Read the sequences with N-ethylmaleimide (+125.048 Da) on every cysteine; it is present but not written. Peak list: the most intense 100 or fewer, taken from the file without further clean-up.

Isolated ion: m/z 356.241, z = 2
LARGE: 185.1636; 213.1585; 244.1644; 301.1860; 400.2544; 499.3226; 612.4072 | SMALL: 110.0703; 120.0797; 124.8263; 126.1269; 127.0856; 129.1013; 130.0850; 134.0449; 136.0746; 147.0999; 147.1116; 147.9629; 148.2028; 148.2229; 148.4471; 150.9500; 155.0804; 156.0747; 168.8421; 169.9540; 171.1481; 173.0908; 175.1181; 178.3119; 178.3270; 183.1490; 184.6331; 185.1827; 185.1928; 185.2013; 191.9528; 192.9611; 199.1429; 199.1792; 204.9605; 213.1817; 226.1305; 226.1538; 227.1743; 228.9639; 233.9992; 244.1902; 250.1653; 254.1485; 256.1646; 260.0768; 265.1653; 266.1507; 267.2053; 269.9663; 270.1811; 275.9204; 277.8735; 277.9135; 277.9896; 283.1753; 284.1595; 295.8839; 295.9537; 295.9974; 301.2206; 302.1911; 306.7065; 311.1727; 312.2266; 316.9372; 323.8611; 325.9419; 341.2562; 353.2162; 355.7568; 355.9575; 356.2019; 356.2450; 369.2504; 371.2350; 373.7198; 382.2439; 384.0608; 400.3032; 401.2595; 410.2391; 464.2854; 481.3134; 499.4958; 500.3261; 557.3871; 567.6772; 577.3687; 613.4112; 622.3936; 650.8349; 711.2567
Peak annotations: 147.1116 y1+ +K, 244.1644 y2+ +P, 301.1860 y3+ +G, 400.2544 y4+ +V, 499.3226 y5+ +V, 250.1653 y5++, 612.4072 y6+ +L, 306.7065 y6++, 213.1585 b2+ +VL, 312.2266 b3+ +V, 129.1013 y1-H2O+, 130.0850 y1-NH3+, 226.1538 y2-H2O+, 283.1753 y3-H2O+, 284.1595 y3-NH3+, 382.2439 y4-H2O+, 185.1636 a2+, 127.0856 int. GP-CO, 155.0804 int. GP, 171.1481 int. VV-CO, 199.1429 int. VV, 254.1485 int. VGP, 256.1646 int. VVG, 353.2162 int. VVGP, 369.2504 int. LVVG, 302.1911 y3+ 13C, 401.2595 y4+ 13C, 500.3261 y5+ 13C, 613.4112 y6+ 13C
Best hit: VLVVGPK, probability 99%
Mods: none
Elemental formula: C34H62N8O8
Calculated mass: 710.4691 Da
Intensity explained: 89%
Bond coverage: 6 of 6
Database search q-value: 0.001
Precursor neutral mass: 710.467 Da

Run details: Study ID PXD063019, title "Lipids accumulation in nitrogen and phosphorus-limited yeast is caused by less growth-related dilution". Organisms in this study: Yarrowia lipolytica and Rhodotorula toruloides. Experimental condition: strain: IFO0880; material: cells; method: label-free data-dependent acquisition, Orbitrap Fusion Lumos. The proteins were cleaved with trypsin. Fragmentation technique: HCD.